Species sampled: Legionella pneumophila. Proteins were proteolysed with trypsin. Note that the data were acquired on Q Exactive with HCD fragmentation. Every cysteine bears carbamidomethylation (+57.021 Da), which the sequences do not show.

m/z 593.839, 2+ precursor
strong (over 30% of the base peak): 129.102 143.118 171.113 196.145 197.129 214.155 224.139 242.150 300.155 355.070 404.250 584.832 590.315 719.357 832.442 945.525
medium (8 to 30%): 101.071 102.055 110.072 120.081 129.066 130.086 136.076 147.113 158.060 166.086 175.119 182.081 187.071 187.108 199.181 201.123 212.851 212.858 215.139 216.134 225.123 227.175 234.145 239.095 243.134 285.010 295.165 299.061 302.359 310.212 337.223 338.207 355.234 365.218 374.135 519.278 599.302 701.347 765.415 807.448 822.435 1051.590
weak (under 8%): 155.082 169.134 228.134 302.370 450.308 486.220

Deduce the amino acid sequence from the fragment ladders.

The 2+ precursor at m/z 593.839 corresponds to a neutral mass of 1185.663 Da.

y ladder from the C-terminus, baseline water + proton = 19.018:
y1 147.113: +128.095 = K
y2 234.145: +87.032 = S
y4 404.250: +170.105 = possibly A + V, or G + L/I (order not shown)
y5 519.278: +115.028 = D
y6 590.315: +71.037 = A
y7 719.357: +129.042 = E
y8 832.442: +113.085 = L/I
y9 945.525: +113.083 = L/I
Beyond the last y ion, up to the whole peptide (MH+): 241.15 = possibly L/I + Q (order not shown)

b series, N-terminal residue first, counted from a proton (1.007):
b2 242.150: +241.143 = possibly L/I + Q (order not shown)
b3 355.234: +113.084 = L/I

These singly charged ions give only part of the sequence: {241.143}LLEAD{170.105}SK. Mass does not tell L from I, so L stands for either.

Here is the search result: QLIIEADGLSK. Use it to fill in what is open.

Gap 241.143 -> QL (241.143)
Gap 170.105 -> GL (170.106)
Its calculated mass is 1185.661 Da, and the precursor gives 1185.663.

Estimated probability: 99%
Fragment assignments: 101.071: a1, 102.055: E immonium, 129.102: y1-H2O, 130.086: y1-NH3, 143.118: internal-GL-CO, 147.113: y1, 171.113: internal-GL, 187.071: internal-AD, 199.181: internal-LI-CO, 201.123: internal-LS, 214.155: a2, 215.139: internal-IE-CO, 216.134: y2-H2O, 224.139: b2-H2O, 225.123: b2-NH3, 227.175: internal-LI, 234.145: y2, 242.150: b2, 243.134: internal-IE, 337.223: b3-H2O, 338.207: b3-NH3, 355.234: b3, 404.250: y4, 450.308: b4-H2O, 519.278: y5, 584.832: parent-H2O++, 590.315: y6, 701.347: y7-H2O, 719.357: y7, 765.415: b7-H2O, 822.435: b8-H2O, 832.442: y8, 945.525: y9